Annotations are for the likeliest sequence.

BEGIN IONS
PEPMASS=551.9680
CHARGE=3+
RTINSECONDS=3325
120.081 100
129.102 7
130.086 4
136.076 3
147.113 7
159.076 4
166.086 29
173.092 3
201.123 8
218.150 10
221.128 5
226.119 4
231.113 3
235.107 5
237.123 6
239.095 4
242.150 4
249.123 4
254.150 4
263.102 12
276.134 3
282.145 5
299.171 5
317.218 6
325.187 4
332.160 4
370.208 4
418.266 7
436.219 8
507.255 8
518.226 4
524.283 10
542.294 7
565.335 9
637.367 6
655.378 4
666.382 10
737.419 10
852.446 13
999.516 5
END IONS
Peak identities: y1 +K (147.113) | y2 +A (218.150) | y3 +V (317.218) | y4 +T (418.266) | y5 +F (565.335) | y6 +T (666.382) | y7 +A (737.419) | y8 +D (852.446) | y9 +F (999.516) | b3 +QGI (299.171) | b4 +A (370.208) | b6 +TA (542.294) | b7 +L (655.378) | y1-18 (129.102) | y1-17 (130.086) | y2-17 (201.123) | b3-17 (282.145) | b6-18 (524.283) | b7-18 (637.367) | internal AT (173.092) | internal TF-28 (221.128) | internal TF-18 (231.113) | internal FD-28 (235.107) | internal GIA (242.150) | internal TF (249.123) | internal FD (263.102) | immonium F (120.081)
Match: QGIATALFDATFTVAK, probability 0.99
Modified residues: none
Chemical formula: C76H120N18O23
Mass error: +2.9 ppm
Backbone bonds with an ion: 12 of 15
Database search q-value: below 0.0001
Protein: Acetyltransferase (VSAL_I1494, B6EL79)
Residues: 98-113
Protein's organism: Aliivibrio salmonicida
Neutral mass: 1652.882 Da

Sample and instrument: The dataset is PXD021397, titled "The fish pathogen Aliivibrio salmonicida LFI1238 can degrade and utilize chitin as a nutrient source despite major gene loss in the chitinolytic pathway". The sample was sourced from Aliivibrio salmonicida LFI1238. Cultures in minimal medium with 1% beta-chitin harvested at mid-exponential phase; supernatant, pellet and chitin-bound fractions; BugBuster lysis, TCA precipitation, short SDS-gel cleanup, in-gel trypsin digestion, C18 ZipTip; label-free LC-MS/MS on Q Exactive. Recorded for this sample: strain: LFI1238; medium: minimal medium with 1% beta-chitin as sole carbon source; time: mid-exponential phase. Protease for the digest: trypsin. Mass spectrometer Q Exactive, fragmentation HCD.